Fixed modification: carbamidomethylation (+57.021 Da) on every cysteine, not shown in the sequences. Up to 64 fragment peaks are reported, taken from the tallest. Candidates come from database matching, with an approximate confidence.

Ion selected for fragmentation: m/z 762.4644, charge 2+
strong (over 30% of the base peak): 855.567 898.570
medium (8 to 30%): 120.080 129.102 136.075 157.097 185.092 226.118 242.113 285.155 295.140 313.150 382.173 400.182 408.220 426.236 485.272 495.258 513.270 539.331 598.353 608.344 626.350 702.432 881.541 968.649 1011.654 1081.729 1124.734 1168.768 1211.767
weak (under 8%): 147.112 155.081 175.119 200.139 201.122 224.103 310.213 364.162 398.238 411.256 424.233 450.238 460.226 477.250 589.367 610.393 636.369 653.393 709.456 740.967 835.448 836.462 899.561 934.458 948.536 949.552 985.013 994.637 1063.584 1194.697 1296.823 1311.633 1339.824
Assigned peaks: 147.112 y1+, 589.367 y5+, 898.570 y8+, 1011.654 y9+, 1124.734 y10+, 1211.767 y11+, 1339.824 y13+, 185.092 b2+, 242.113 b3+, 313.150 b4+, 400.182 b5+, 513.270 b6+, 626.350 b7+, 129.102 y1-H2O+, 881.541 y8-NH3+, 994.637 y9-NH3+, 224.103 b3-H2O+, 295.140 b4-H2O+, 382.173 b5-H2O+, 495.258 b6-H2O+, 608.344 b7-H2O+, 157.097 a2+, 285.155 a4+, 485.272 a6+, 598.353 a7+, 155.081 internal PG, 201.122 internal SL, 226.118 internal PGA, 310.213 internal LPV, 411.256 internal SLLP, 426.236 internal PGASL, 653.393 internal PVLTK(+43.01)A
Proposed sequence: SPGASLLPVLTK(+43.01)AVK, probability 90%
Molecular formula: C69H122N18O20
Matched intensity: 61%
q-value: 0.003
Protein match: Triokinase/FMN cyclase (Tkfc, Q8VC30)
Species: Mus musculus
Precursor neutral mass: 1522.914 Da
Order taken from the database: S1-P2, P8-L10, T11-V14

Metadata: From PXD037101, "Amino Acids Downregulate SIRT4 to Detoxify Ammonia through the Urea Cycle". Organism of origin: Mus musculus. Sample details: material: liver; extract: carbamyl-lysine peptide immunoenrichment. The protein sample was treated with trypsin for digestion. The instrument in this experiment was Orbitrap Fusion Lumos; ions were fragmented by HCD.